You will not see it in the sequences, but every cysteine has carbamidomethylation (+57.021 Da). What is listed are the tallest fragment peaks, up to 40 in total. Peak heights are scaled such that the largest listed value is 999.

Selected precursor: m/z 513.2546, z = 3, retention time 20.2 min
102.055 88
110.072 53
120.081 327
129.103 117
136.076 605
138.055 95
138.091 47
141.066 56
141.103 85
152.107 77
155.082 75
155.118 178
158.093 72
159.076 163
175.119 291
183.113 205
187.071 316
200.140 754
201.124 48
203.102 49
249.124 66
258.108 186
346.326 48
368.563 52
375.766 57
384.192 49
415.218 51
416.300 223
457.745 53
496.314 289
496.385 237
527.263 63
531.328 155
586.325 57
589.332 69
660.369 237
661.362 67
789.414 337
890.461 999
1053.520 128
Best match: NLGEAYTEEDLKR (0.99)
Modified residues: none; Molecular formula: C65H104N18O25; Theoretical neutral mass: 1536.7420 Da; Precursor error: -0.0 ppm; Cleavages seen: 7 of 12; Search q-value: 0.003; Organism: Acanthamoeba castellanii; Neutral mass: 1536.742 Da; Residues the ladder does not order: N1-A5, L11-K12
Labelled peaks: [(175.119, "y1"), (416.300, "y3"), (531.328, "y4"), (660.369, "y5"), (789.414, "y6"), (890.461, "y7"), (1053.520, "y8"), (527.263, "y8^2"), (158.093, "y1-NH3"), (200.140, "a2"), (159.076, "int. GE-CO"), (187.071, "int. GE"), (258.108, "int. GEA"), (102.055, "imm E"), (136.076, "imm Y")]

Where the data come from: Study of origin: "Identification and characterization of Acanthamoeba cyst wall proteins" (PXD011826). Sample: Acanthamoeba castellanii str. Neff. Proteomic identification of cyst wall proteins of Acanthamoeba castellanii from purified mature cyst walls. Biological replicates were digested in solution or in gel with trypsin or chymotrypsin and analysed by LC-MS/MS to identify lectin families. Cysts bead-beaten, cyst walls purified on Percoll gradient and membrane filtration, reduced, alkylated, trypsin or chymotrypsin digestion; C18 nanoUPLC, 2-40% ACN gradient 40 or 90 min, Q Exactive or Q Exactive HF, data-dependent. Conditions of this sample: strain: Neff; material: purified mature cyst walls. Digestion protease: trypsin.